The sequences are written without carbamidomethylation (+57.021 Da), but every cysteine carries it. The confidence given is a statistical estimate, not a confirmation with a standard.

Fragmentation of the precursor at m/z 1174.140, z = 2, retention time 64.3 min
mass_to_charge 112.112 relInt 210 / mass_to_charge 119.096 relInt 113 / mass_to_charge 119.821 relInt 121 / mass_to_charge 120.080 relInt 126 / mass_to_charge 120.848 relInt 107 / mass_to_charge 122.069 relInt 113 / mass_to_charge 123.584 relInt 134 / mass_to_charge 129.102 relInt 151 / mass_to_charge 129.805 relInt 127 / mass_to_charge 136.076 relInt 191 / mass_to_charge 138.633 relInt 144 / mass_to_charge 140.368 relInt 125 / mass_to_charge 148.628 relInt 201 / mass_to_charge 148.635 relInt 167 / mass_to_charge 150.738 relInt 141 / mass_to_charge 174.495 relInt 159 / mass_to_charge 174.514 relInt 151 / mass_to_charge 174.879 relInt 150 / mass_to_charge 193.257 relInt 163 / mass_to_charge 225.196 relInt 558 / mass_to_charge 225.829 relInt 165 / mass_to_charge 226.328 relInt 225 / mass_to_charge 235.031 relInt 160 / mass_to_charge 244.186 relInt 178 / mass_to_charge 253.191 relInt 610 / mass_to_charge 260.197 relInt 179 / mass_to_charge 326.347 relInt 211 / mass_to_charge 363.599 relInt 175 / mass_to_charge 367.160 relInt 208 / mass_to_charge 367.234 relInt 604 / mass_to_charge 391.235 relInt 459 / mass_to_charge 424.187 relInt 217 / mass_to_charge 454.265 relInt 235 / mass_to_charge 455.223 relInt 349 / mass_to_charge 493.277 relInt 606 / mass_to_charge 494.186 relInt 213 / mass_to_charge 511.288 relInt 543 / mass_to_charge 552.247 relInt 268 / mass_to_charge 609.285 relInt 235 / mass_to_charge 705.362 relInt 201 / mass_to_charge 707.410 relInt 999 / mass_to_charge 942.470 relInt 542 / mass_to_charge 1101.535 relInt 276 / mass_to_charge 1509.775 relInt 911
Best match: (+26)-IINSGLTIPALQGTPYYQPFK
Match probability: 0.40
Precursor neutral mass: 2346.265 Da
Interpreted peaks:
m/z 707.410: b7-H2O
m/z 1509.775: y13
m/z 253.191: b2
m/z 493.277: b5-H2O
m/z 367.234: b3
m/z 225.196: a2
m/z 511.288: b5
m/z 942.470: y7
m/z 391.235: y3
m/z 552.247: internal PYYQ
m/z 454.265: b4
m/z 424.187: internal PYY
m/z 112.112: a1
m/z 136.076: imm. Y
m/z 129.102: y1-H2O
m/z 120.080: imm. F

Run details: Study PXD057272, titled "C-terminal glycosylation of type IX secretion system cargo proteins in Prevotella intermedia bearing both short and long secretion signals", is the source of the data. The sample derives from Prevotella intermedia ATCC 25611 = DSM 20706. The proteins had been digested by trypsin. The instrument used was Orbitrap Fusion Lumos.